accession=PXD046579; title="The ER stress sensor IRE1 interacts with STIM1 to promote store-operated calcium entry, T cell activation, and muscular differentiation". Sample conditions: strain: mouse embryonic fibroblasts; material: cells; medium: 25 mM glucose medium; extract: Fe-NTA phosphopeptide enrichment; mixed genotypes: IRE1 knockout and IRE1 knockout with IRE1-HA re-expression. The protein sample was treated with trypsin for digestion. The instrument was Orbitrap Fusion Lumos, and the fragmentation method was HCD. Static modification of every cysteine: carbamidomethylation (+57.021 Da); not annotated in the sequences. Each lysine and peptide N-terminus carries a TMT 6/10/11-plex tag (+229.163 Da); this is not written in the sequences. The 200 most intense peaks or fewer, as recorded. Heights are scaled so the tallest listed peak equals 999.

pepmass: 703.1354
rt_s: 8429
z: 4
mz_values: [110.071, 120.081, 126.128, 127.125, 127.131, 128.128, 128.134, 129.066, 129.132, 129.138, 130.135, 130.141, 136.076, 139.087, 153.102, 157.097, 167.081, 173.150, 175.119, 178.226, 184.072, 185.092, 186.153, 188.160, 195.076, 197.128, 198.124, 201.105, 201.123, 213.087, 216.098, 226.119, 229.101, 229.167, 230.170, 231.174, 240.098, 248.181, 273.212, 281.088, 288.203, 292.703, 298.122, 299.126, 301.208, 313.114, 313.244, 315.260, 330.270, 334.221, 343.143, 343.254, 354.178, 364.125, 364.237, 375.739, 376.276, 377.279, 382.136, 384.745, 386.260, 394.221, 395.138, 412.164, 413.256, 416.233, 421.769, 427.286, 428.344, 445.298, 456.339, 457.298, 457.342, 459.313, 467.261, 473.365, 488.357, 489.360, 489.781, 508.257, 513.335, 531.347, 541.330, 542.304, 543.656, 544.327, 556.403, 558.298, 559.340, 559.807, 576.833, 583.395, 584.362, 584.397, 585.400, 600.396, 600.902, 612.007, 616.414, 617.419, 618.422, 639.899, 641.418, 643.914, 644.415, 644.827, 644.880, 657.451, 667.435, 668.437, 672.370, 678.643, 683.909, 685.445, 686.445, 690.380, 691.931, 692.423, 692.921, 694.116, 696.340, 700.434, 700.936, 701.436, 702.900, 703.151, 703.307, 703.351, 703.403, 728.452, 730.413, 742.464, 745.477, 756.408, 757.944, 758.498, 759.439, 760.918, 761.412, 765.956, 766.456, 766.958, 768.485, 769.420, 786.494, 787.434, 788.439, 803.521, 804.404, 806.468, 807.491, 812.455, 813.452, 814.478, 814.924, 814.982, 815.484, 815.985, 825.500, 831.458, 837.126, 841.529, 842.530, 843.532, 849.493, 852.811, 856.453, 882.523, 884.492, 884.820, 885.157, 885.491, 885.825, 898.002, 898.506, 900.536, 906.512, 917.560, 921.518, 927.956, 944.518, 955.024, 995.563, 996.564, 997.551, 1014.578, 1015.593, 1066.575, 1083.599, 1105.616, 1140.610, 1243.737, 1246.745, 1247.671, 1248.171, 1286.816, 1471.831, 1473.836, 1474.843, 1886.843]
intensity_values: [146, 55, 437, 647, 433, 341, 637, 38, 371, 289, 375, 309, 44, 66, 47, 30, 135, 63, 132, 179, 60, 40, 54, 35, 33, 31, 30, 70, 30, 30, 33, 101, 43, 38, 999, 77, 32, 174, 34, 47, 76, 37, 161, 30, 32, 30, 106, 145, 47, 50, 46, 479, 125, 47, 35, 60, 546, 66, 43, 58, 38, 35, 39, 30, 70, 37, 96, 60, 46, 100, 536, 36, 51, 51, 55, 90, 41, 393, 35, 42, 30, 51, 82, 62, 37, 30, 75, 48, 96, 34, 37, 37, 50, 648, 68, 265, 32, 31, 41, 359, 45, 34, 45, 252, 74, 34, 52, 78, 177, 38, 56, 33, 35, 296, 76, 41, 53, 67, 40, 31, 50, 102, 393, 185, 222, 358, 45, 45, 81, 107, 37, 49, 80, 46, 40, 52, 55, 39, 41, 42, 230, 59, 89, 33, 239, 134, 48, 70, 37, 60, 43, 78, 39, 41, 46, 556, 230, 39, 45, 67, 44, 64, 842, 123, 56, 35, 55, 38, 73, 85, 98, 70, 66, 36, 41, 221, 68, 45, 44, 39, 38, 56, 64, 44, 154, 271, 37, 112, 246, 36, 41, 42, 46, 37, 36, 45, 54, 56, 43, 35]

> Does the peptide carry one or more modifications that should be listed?
Yes, it is modified: phosphorylation on S8.

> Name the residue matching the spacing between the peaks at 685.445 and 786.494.
Taking the difference yields 101.049, in agreement with threonine (T), residue mass 101.048.

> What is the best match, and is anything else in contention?
LLQTTNNS[Phospho]PMNSKPQQIK, very strong

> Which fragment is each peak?
376.276 = y1, 489.360 = y2, 617.419 = y3, 745.477 = y4, 842.530 = y5, 421.769 = y5^2+, 600.396 = y6^2+, 1286.816 = y7, 643.914 = y7^2+, 700.936 = y8^2+, 766.456 = y9^2+, 814.982 = y10^2+, 543.656 = y10^3+, 343.254 = b1, 456.339 = b2, 584.397 = b3, 685.445 = b4, 786.494 = b5, 900.536 = b6, 1014.578 = b7, 728.452 = y4-NH3, 825.500 = y5-NH3, 413.256 = y5-NH3^2+, 691.931 = y8-H2O^2+, 692.423 = y8-NH3^2+, 757.944 = y9-NH3^2+, 806.468 = y10-NH3^2+, 849.493 = y11-H3PO4^2+, 906.512 = y12-H3PO4^2+, 667.435 = b4-H2O, 768.485 = b5-H2O, 882.523 = b6-H2O, 997.551 = b7-NH3, 1083.599 = b8-H3PO4, 315.260 = a1, 428.344 = a2, 556.403 = a3, 657.451 = a4, 758.498 = a5, 678.643 = p-H3PO4^4+, 198.124 = internal PQ-CO, 201.105 = internal PM-CO, 216.098 = internal TN, 226.119 = internal PQ, 229.101 = internal PM, 343.143 = internal PMN, 354.178 = internal PQQ, 427.286 = internal SK-H2O, 445.298 = internal SK, 467.261 = internal PQQI, 541.330 = internal NSK-H2O, 559.340 = internal NSK, 690.380 = internal MNSK, 787.434 = internal PMNSK, 884.492 = internal PMNSKP, 230.170 = intact tag, 126.128 = tag reporter, 127.125 = tag reporter, 127.131 = tag reporter, 128.128 = tag reporter, 128.134 = tag reporter, 129.132 = tag reporter, 129.138 = tag reporter, 130.135 = tag reporter, 130.141 = tag reporter, 231.174 = intact tag 13C, 377.279 = y1 13C, 457.342 = b2 13C, 585.400 = b3 13C, 600.902 = y6^2+ 13C, 618.422 = y3 13C, 644.415 = y7^2+ 13C, 668.437 = b4-H2O 13C, 686.445 = b4 13C, 692.921 = y8-NH3^2+ 13C, 701.436 = y8^2+ 13C, 766.958 = y9^2+ 13C, 788.439 = internal PMNSK 13C, 815.484 = y10^2+ 13C, 815.985 = y10^2+ 13C2, 843.532 = y5 13C, 885.491 = internal PMNSKP 13C